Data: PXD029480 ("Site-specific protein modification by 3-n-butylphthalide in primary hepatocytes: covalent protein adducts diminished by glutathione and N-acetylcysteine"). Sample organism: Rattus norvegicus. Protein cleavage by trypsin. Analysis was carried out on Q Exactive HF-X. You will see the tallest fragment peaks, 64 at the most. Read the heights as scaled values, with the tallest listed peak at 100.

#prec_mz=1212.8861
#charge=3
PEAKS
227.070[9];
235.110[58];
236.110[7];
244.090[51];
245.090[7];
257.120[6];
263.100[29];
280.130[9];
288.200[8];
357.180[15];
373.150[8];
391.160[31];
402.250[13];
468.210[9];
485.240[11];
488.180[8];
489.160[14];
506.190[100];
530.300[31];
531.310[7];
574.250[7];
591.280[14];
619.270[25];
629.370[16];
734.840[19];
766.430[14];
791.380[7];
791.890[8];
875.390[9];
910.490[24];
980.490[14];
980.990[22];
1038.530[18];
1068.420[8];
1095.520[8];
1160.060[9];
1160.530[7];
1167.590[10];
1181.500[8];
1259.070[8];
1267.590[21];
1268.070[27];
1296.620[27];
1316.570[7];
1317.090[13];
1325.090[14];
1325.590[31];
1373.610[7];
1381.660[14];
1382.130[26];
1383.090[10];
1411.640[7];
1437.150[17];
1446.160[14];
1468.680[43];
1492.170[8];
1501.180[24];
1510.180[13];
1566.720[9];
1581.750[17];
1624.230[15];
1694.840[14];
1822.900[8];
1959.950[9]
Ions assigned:
* 288.200 = y2
* 402.250 = y3
* 530.300 = y4
* 629.370 = y5
* 766.430 = y6
* 910.490 = y8
* 1038.530 = y9
* 1167.590 = y10
* 1296.620 = y11
* 1411.640 = y12
* 1468.680 = y13
* 734.840 = y13^2+
* 1581.750 = y14
* 791.380 = y14^2+
* 1694.840 = y15
* 1822.900 = y16
* 1959.950 = y17
* 980.490 = y17^2+
* 1267.590 = y22^2+
* 1325.090 = y23^2+
* 1381.660 = y24^2+
* 263.100 = b2
* 391.160 = b3
* 506.190 = b4
* 619.270 = b5
* 875.390 = b7
* 1259.070 = y22-NH3^2+
* 1316.570 = y23-NH3^2+
* 1437.150 = y25-NH3^2+
* 1501.180 = y26-NH3^2+
* 245.090 = b2-H2O
* 373.150 = b3-H2O
* 488.180 = b4-H2O
* 489.160 = b4-NH3
* 235.110 = a2
* 244.090 = internal-QD
* 980.990 = y17^2+ M+1
* 1325.590 = y23^2+ M+1
Top candidate: DFQDIQQLDSEENDHQLIGDEEQGSHVQNLR
Reliability: 99%
Competing matches: none found
Calculated monoisotopic mass: 3635.6360 Da
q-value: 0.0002
Taxon: Rattus norvegicus
Observed mass: 3635.636 Da
Order taken from the database: D1-F2, S10-D14, G24-S25, L30-R31